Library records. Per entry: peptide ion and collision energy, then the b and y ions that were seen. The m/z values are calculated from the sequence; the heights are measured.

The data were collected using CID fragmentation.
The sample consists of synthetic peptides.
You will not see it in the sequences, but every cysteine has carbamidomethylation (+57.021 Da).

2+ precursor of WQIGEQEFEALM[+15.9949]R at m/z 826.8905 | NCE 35
    [1338.636,100] <y11>
    [1225.552,87] <y10>
    [1039.488,37] <y8>
    [782.387,35] <y6>
    [315.145,34] <b2>
    [669.822,31] <y11++>
    [506.276,28] <y4>
    [911.429,27] <y7>
    [635.318,24] <y5>
    [428.229,16] <b3>
    [1147.505,13] <b9>
    [1168.530,13] <y9>
    [435.238,10] <y3>
    [614.293,9] <b5>
    [1018.463,9] <b8>
    [1218.543,8] <b10>
    [871.394,8] <b7>
    [742.352,8] <b6>
    [733.851,7] <y12++>
    [322.154,6] <y2>
    [1331.627,5] <b11>
    [1478.662,4] <b12>
    [485.251,2] <b4>
    [584.769,1] <y9++>
    [613.280,1] <y10++>
    [1466.694,1] <y12>
    [520.247,1] <y8++>
    [456.218,1] <y7++>

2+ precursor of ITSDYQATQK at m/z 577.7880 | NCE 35
    [940.437,100] <y8>
    [215.139,17] <b2>
    [738.378,16] <y6>
    [521.246,15] <y9++>
    [470.722,13] <y8++>
    [447.256,12] <y4>
    [1041.485,12] <y9>
    [853.405,12] <y7>
    [376.219,10] <y3>
    [417.198,6] <b4>
    [708.320,6] <b6>
    [779.357,5] <b7>
    [1008.463,4] <b9>
    [880.405,2] <b8>
    [275.171,2] <y2>
    [369.693,1] <y6++>
    [302.171,1] <b3>
    [427.206,1] <y7++>
    [288.161,1] <y5++>

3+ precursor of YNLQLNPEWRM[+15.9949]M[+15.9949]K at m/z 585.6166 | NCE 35
    [739.368,100] <y11++>
    [618.797,58] <y9++>
    [682.826,48] <y10++>
    [562.255,20] <y8++>
    [278.114,16] <b2>
    [796.390,14] <y12++>
    [505.233,14] <y7++>
    [391.198,9] <b3>
    [519.256,7] <b4>
    [294.148,5] <y2>
    [392.186,4] <y5++>
    [746.383,2] <b6>
    [441.184,2] <y3>
    [632.340,2] <b5>
    [731.351,1] <b11++>
    [299.146,1] <y4++>
    [843.436,1] <b7>
    [783.364,1] <y5>
    [597.285,1] <y4>
    [912.407,1] <y6>
    [972.479,1] <b8>
    [221.095,1] <y3++>

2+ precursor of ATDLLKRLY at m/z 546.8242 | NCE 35
    [579.361,100] <y4>
    [460.782,71] <y7++>
    [692.445,71] <y5>
    [451.266,53] <y3>
    [511.306,50] <y8++>
    [403.268,46] <y6++>
    [288.119,31] <b3>
    [456.287,27] <b8++>
    [401.203,23] <b4>
    [920.556,21] <y7>
    [805.529,19] <y6>
    [798.483,19] <b7>
    [911.567,15] <b8>
    [514.287,13] <b5>
    [399.745,12] <b7++>
    [182.081,9] <y1>
    [295.165,8] <y2>
    [346.726,7] <y5++>
    [173.092,4] <b2>
    [642.382,2] <b6>
    [321.695,1] <b6++>
    [290.184,1] <y4++>
    [1021.604,1] <y8>

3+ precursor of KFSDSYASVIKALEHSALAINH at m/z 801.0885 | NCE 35
    [1123.594,100] <b21++>
    [1066.573,97] <b20++>
    [1137.082,88] <y21++>
    [1063.547,61] <y20++>
    [1010.031,55] <b19++>
    [974.512,45] <b18++>
    [962.518,36] <y18++>
    [862.453,28] <y8>
    [758.436,23] <y14++>
    [1098.547,23] <b10>
    [725.394,22] <y7>
    [770.406,22] <b14++>
    [882.452,21] <b16++>
    [838.936,20] <b15++>
    [917.970,19] <b17++>
    [919.002,17] <y17++>
    [985.463,15] <b9>
    [991.496,15] <y9>
    [454.241,15] <y4>
    [478.230,13] <b4>
    [837.470,13] <y16++>
    [638.362,12] <y6>
    [1104.580,12] <y10>
    [270.120,12] <y2>
    [1020.031,11] <y19++>
    [705.885,11] <b13++>
    [728.325,11] <b6>
    [1175.617,10] <y11>
    [588.312,9] <y11++>
    [649.343,9] <b12++>
    [567.325,9] <y5>
    [383.204,8] <y3>
    [652.359,7] <y12++>
    [886.394,7] <b8>
    [1226.642,5] <b11>
    [565.262,4] <b5>
    [1303.712,4] <y12>
    [431.730,3] <y8++>
    [1539.805,3] <b14>
    [496.251,3] <y9++>
    [276.171,3] <b2>
    [363.201,3] <y7++>
    [363.203,3] <b3>
    [1410.763,2] <b13>
    [1416.796,2] <y13>
    [1297.679,2] <b12>
    [493.235,1] <b9++>
    [400.185,1] <b7++>
    [284.166,1] <y5++>
    [1673.933,1] <y16>
    [283.134,1] <b5++>
    [1676.864,1] <b15>
    [1602.896,1] <y15>
    [1763.896,1] <b16>
    [1836.997,1] <y17>
    [801.952,1] <y15++>
    [1834.933,1] <b17>

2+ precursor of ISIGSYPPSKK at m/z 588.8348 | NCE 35
    [488.777,100] <y9++>
    [556.345,77] <y5>
    [863.462,68] <y8>
    [532.293,54] <y10++>
    [719.409,21] <y6>
    [806.441,19] <y7>
    [976.546,18] <y9>
    [432.235,12] <y8++>
    [459.293,9] <y4>
    [201.123,7] <b2>
    [1030.557,6] <b10>
    [1063.578,5] <y10>
    [362.240,5] <y3>
    [621.324,5] <b6>
    [371.229,4] <b4>
    [458.261,3] <b5>
    [403.724,3] <y7++>
    [718.377,2] <b7>
    [815.430,2] <b8>
    [275.208,2] <y2>
    [314.207,1] <b3>
    [360.208,1] <y6++>
    [902.462,1] <b9>
    [278.676,1] <y5++>

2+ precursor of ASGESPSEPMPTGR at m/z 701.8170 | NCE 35
    [971.461,100] <y9>
    [658.334,96] <y6>
    [430.241,43] <y4>
    [1058.494,36] <y10>
    [745.300,36] <b8>
    [973.393,32] <b10>
    [529.750,16] <y10++>
    [622.782,14] <y12++>
    [432.173,12] <b5>
    [486.234,11] <y9++>
    [787.377,9] <y7>
    [874.409,8] <y8>
    [666.298,6] <y13++>
    [345.140,5] <b4>
    [1171.494,4] <b12>
    [616.257,4] <b7>
    [561.281,3] <y5>
    [594.272,2] <y11++>
    [333.188,1] <y3>
    [232.140,1] <y2>
    [1228.515,1] <b13>
    [842.353,1] <b9>
    [1070.446,1] <b11>
    [1244.558,1] <y12>
    [1187.536,1] <y11>
    [394.192,1] <y7++>
    [437.708,1] <y8++>
    [216.098,1] <b3>
    [1331.590,1] <y13>

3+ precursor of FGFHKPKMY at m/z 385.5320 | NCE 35
    [504.260,100] <y8++>
    [487.257,29] <b8++>
    [538.269,25] <y4>
    [309.163,18] <b5++>
    [475.749,16] <y7++>
    [182.081,15] <y1>
    [402.215,9] <y6++>
    [205.097,7] <b2>
    [333.686,7] <y5++>
    [421.737,5] <b7++>
    [269.638,5] <y4++>
    [489.224,4] <b4>
    [666.364,2] <y5>
    [313.122,2] <y2>
    [617.319,1] <b5>
    [245.116,1] <b4++>
    [441.217,1] <y3>
    [352.166,1] <b3>
    [803.423,1] <y6>
    [842.467,1] <b7>
    [714.372,1] <b6>
    [221.112,1] <y3++>

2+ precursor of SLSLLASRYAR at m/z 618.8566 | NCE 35
    [1062.594,100] <b10>
    [518.799,45] <y9++>
    [409.219,30] <y3>
    [828.494,27] <b8>
    [288.155,25] <b3>
    [723.390,24] <y6>
    [201.123,23] <b2>
    [475.283,19] <y8++>
    [496.282,18] <b9++>
    [991.557,16] <b9>
    [652.353,16] <y5>
    [836.474,14] <y7>
    [401.239,13] <b4>
    [418.741,13] <y7++>
    [514.324,12] <b5>
    [575.341,10] <y10++>
    [565.320,9] <y4>
    [175.119,9] <y1>
    [1036.590,8] <y9>
    [246.156,7] <y2>
    [585.361,5] <b6>
    [362.198,4] <y6++>
    [949.558,4] <y8>
    [414.751,4] <b8++>
    [326.680,3] <y5++>
    [531.801,2] <b10++>
    [672.393,1] <b7>

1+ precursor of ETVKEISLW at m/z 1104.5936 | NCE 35
    [900.504,100] <b8>
    [700.388,40] <b6>
    [787.420,16] <b7>
    [775.435,13] <y6>
    [587.304,12] <b5>
    [458.261,10] <b4>
    [874.503,4] <y7>
    [975.551,3] <y8>
    [405.213,2] <y3>
    [518.297,1] <y4>
    [647.340,1] <y5>
    [330.166,1] <b3>
    [318.181,1] <y2>

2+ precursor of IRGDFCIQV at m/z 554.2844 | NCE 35
    [495.745,100] <b8++>
    [862.424,43] <b7>
    [431.716,28] <b7++>
    [749.340,20] <b6>
    [246.145,12] <y2>
    [375.174,7] <b6++>
    [589.309,5] <b5>
    [990.483,4] <b8>
    [359.229,3] <y3>
    [519.260,3] <y4>
    [442.241,3] <b4>
    [270.192,2] <b2>
    [838.376,1] <y7>
    [666.328,1] <y5>
    [497.742,1] <y8++>
    [327.214,1] <b3>
    [295.158,1] <b5++>
    [994.477,1] <y8>
    [781.355,1] <y6>

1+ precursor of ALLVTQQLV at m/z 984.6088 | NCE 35
    [867.530,100] <b8>
    [754.446,32] <b7>
    [626.387,9] <b6>
    [588.335,9] <y5>
    [687.404,4] <y6>
    [800.488,3] <y7>
    [498.329,3] <b5>
    [397.281,3] <b4>
    [487.287,2] <y4>
    [359.229,1] <y3>
    [298.213,1] <b3>
    [913.572,1] <y8>

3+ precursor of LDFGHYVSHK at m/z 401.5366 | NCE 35
    [487.746,100] <y8++>
    [545.259,57] <y9++>
    [229.118,17] <b2>
    [414.212,4] <y7++>
    [385.701,3] <y6++>
    [528.749,2] <b9++>
    [470.272,2] <y4>
    [633.336,1] <y5>
    [317.171,1] <y5++>
    [285.637,1] <b5++>
    [371.204,1] <y3>
    [367.169,1] <b6++>
    [570.267,1] <b5>
    [416.703,1] <b7++>
    [147.113,1] <y1>
    [919.431,1] <b8>
    [284.172,1] <y2>
    [770.394,1] <y6>
    [433.208,1] <b4>
    [460.219,1] <b8++>
    [832.399,1] <b7>
    [186.106,1] <y3++>
    [733.330,1] <b6>